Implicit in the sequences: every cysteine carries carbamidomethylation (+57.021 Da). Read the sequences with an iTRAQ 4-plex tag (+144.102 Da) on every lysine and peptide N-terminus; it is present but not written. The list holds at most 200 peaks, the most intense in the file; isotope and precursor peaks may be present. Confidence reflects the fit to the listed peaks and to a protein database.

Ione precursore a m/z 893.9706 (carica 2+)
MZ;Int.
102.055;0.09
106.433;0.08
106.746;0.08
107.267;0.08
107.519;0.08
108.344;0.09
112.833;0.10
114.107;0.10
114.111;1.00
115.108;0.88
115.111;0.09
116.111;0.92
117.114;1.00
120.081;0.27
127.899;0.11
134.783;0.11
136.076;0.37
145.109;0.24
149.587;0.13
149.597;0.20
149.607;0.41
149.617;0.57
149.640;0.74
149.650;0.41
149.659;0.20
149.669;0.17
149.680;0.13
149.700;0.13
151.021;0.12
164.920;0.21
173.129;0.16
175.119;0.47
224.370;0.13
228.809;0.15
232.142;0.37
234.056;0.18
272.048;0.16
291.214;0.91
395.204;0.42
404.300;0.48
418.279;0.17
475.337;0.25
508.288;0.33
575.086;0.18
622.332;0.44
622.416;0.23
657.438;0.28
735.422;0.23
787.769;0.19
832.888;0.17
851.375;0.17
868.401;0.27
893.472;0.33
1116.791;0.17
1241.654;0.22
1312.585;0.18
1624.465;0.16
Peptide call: SYLNMDAIMEAIK
Posterior probability: 99%
Lower-ranked matches: none
PTMs: only the fixed ones
Molecular formula: C73[13C]6H131N17[15N]2O23S2
Monoisotopic mass: 1785.9249 Da
Matched intensity: 52%
Cleavages seen: 9 of 12
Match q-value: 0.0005
Neutral mass: 1785.927 Da
Peak identities: imm. E 102.055, tag reporter 114.107, tag reporter 114.111, tag reporter 115.108, tag reporter 115.111, tag reporter 116.111, tag reporter 117.114, imm. Y 136.076, cleaved tag 145.109, b1 232.142, y1 291.214, b2 395.204, y2 404.300, y3 475.337, b3 508.288, b4 622.332, y5 735.422, b6-NH3 851.375, b6 868.401

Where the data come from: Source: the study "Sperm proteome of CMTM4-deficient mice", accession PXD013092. Taxonomy: Mus musculus. Sample conditions: material: sperm; itraq mix: Cmtm4 knockout and wild type. Peptides were generated by digestion with trypsin. The peptides were measured on Q Exactive.